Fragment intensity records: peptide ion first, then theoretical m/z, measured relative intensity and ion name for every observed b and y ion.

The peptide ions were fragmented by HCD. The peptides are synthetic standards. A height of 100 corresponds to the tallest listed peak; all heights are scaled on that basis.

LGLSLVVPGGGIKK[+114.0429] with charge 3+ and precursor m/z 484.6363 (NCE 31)
171.113	4	b2+
261.156	4	y1+
284.197	2	b3+
371.229	7	b4+
385.730	100	y7++
389.251	8	y2+
435.264	7	y8++
484.313	8	b5+
502.335	2	y3+
559.356	3	y4+
583.381	8	b6+
616.378	9	y5+
673.399	19	y6+
682.450	1	b7+
770.452	44	y7+
869.520	2	y8+

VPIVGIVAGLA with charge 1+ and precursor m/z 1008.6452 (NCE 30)
197.128	12	b2+
310.213	53	b3+
331.198	4	y4+
409.281	20	b4+
466.302	40	b5+
579.386	100	b6+
600.372	3	y7+
678.455	35	b7+
699.440	4	y8+
749.492	19	b8+
806.513	18	b9+
919.598	13	b10+

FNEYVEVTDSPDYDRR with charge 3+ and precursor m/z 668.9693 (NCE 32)
166.114	5	y2++
175.119	16	y1+
262.119	57	b2+
305.159	8	y4++
331.220	48	y2+
362.672	2	y5++
391.161	29	b3+
411.199	6	y6++
454.715	100	y7++
512.228	6	y8++
554.225	6	b4+
562.752	19	y9++
609.310	17	y4+
612.286	36	y10++
653.293	1	b5+
676.807	77	y11++
726.342	89	y12++
807.873	66	y13++
821.390	4	y6+
872.395	54	y14++
908.422	15	y7+
929.416	22	y15++
1023.449	2	y8+
1124.497	2	y9+

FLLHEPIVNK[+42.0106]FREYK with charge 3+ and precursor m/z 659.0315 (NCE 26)
147.113	12	y1+
261.160	41	b2+
310.176	34	y2+
371.698	2	y5++
374.244	2	b3+
511.303	12	b4+
513.772	7	y7++
563.306	10	y8++
595.320	4	y4+
617.353	3	b10++
640.345	36	b5+
668.375	75	y10++
732.896	51	y11++
737.398	3	b6+
742.388	8	y5+
801.425	100	y12++
833.459	50	b13++
850.482	15	b7+
857.967	77	y13++
912.494	4	y6+
914.509	3	y14++
914.991	23	b14++
949.551	3	b8+
1026.537	22	y7+
1125.605	7	y8+
1335.742	14	y10+

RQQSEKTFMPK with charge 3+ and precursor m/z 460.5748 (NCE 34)
147.113	57	y1+
207.116	5	b3++
244.166	100	y2+
285.167	15	b2+
375.206	21	y3+
379.201	6	b6++
413.226	22	b3+
429.725	21	b7++
500.258	20	b4+
503.259	17	b8++
522.274	19	y4+
568.779	7	b9++
623.322	24	y5+
629.300	57	b5+
751.417	11	y6+
757.395	23	b6+
1005.511	5	b8+

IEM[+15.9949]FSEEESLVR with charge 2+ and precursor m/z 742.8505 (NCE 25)
175.119	22	y1+
243.134	41	b2+
274.187	14	y2+
387.271	10	y3+
390.169	51	b3+
474.303	25	y4+
537.238	13	b4+
548.269	3	y9++
603.346	25	y5+
621.787	95	y10++
624.270	8	b5+
686.308	24	y11++
732.389	42	y6+
753.312	4	b6+
861.431	42	y7+
882.355	4	b7+
948.463	100	y8+
1011.398	4	b8+
1095.532	84	y9+
1098.430	2	b9+
1211.514	2	b10+
1242.567	43	y10+
1310.582	2	b11+
1371.610	7	y11+

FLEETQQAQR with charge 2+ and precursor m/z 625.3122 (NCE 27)
175.119	14	y1+
261.160	48	b2+
303.178	10	y2+
366.193	3	y6++
374.215	18	y3+
390.202	14	b3+
495.236	8	y8++
502.273	19	y4+
519.245	7	b4+
551.778	7	y9++
620.293	3	b5+
630.332	22	y5+
731.379	52	y6+
748.351	2	b6+
860.422	46	y7+
876.410	2	b7+
947.447	2	b8+
989.465	100	y8+
1075.505	1	b9+
1102.549	7	y9+

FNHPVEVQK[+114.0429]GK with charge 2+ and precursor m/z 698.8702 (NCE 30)
147.113	3	y1+
204.134	5	y2+
262.119	3	b2+
399.178	56	b3+
446.272	11	y3+
499.785	15	y8++
568.315	43	y9++
574.331	7	y4+
595.299	2	b5+
625.336	4	y10++
673.399	5	y5+
724.341	4	b6+
802.442	10	y6+
823.410	3	b7+
901.510	8	y7+
951.468	3	b8+
998.563	100	y8+
1135.622	3	y9+
1193.606	3	b9+

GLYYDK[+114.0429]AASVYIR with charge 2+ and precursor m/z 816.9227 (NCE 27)
175.119	30	y1+
288.203	15	y2+
334.176	54	b3+
451.266	45	y3+
511.293	7	y8++
550.335	23	y4+
568.807	7	y9++
637.367	58	y5+
650.338	43	y10++
708.404	81	y6+
731.870	45	y11++
779.441	100	y7+
854.404	12	b6+
925.441	17	b7+
996.479	13	b8+
1021.579	43	y8+
1136.606	71	y9+
1182.579	10	b10+
1299.669	40	y10+

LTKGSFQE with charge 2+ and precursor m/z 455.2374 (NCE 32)
148.060	100	y1+
215.139	22	b2+
400.255	5	b4+
487.287	15	b5+
634.356	37	b6+
695.336	49	y6+
762.414	6	b7+
796.384	48	y7+

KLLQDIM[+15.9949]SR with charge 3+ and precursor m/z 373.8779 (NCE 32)
175.119	100	y1+
205.097	2	y3++
242.186	10	b2+
261.639	3	y4++
262.151	50	y2+
319.152	3	y5++
355.270	24	b3+
383.182	4	y6++
409.186	72	y3+
483.329	4	b4+
522.270	10	y4+
598.356	35	b5+
637.297	11	y5+
711.440	2	b6+
765.356	6	y6+

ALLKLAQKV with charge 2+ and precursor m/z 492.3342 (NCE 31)
118.086	35	y1+
185.128	100	b2+
246.181	60	y2+
298.213	22	b3+
343.732	12	y6++
374.240	10	y3+
400.274	43	y7++
426.307	13	b4+
445.277	30	y4+
456.816	18	y8++
539.392	32	b5+
558.361	61	y5+
610.429	35	b6+
686.456	74	y6+
738.487	49	b7+
799.540	90	y7+
912.624	5	y8+

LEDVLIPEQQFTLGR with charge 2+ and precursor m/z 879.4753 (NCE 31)
232.140	1	y2+
243.134	4	b2+
358.161	14	b3+
457.229	13	b4+
538.280	2	y9++
570.313	9	b5+
593.341	1	y5+
683.397	1	b6+
849.458	4	y7+
978.500	1	y8+
1075.553	100	y9+
1188.637	15	y10+
1301.721	9	y11+
1515.817	2	y13+